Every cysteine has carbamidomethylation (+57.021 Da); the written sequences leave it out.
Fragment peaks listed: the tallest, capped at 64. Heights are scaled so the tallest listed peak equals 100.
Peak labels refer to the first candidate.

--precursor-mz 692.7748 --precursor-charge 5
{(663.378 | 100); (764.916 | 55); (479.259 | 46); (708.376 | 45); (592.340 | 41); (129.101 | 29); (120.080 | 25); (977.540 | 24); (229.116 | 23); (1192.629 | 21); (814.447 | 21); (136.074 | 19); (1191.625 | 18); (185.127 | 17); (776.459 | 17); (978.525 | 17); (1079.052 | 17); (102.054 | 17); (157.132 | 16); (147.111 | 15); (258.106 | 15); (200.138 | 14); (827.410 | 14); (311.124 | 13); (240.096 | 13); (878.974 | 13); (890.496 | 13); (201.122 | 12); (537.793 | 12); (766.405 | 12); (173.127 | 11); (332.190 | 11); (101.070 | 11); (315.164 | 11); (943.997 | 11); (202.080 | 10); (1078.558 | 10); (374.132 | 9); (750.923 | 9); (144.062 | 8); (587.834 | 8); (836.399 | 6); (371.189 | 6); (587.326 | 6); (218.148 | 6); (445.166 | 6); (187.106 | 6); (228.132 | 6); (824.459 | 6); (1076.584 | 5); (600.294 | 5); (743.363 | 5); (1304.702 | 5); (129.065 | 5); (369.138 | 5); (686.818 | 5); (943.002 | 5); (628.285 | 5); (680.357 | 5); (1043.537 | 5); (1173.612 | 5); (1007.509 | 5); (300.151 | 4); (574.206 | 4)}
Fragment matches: y1 +K 147.11 | y2 +A 218.15 | y3 +N 332.19 | y4 +F 479.26 | y5 +I 592.34 | y6 +A 663.38 | y7 +I 776.46 | y8 +N 890.50 | y9 +S 977.54 | y11 +DV 1191.63 | y12 +I 1304.70 | b10 2+ 537.79 | b11 2+ +V 587.33 | b14 2+ +QGG 708.38 | b15 2+ +I 764.92 | b16 2+ +V 814.45 | b17 2+ +E 878.97 | b18 2+ +Q 943.00 | b21 2+ +EAA 1078.56 | b30 3+ 1043.54 | y1-H2O 129.10 | y2-H2O 200.14 | y2-NH3 201.12 | y3-NH3 315.16 | y11-H2O 1173.61 | int. AI-CO 157.13 | int. AI 185.13 | int. VS 187.11 | int. SN 202.08 | int. VQ 228.13 | int. VE 229.12 | int. EQ-H2O 240.10 | int. EQ 258.11 | int. AID 300.15 | int. AAID 371.19 | immonium Q 101.07 | immonium E 102.05 | immonium F 120.08 | b21 2+ isotope 1079.05 | y11 isotope 1192.63
Assignment: KHQKPVPAMGVQGGIVEQEAAIDVSNIAIFNAK
Posterior probability: 0.99
PTMs: none; Chemical formula: C153H251N43O46S; Theoretical neutral mass: 3458.8344 Da; Error: +0.9 ppm; Intensity explained: 79%; Backbone bonds with an ion: 18 of 32; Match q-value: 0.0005; Protein match: Large ribosomal subunit protein uL24 (rplX, Q9KNZ5); Location: 44-76; Organism: Vibrio cholerae; Precursor neutral mass: 3458.838 Da; Order not fixed by the main ion series: K1-G10, Q12-G14, E19-A21, D23-V24

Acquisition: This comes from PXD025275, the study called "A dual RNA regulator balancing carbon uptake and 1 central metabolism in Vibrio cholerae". The sample comes from Vibrio cholerae O1 biovar El Tor str. N16961. The enzyme used for digestion was trypsin. Mass spectrometer Q Exactive Plus, fragmentation HCD.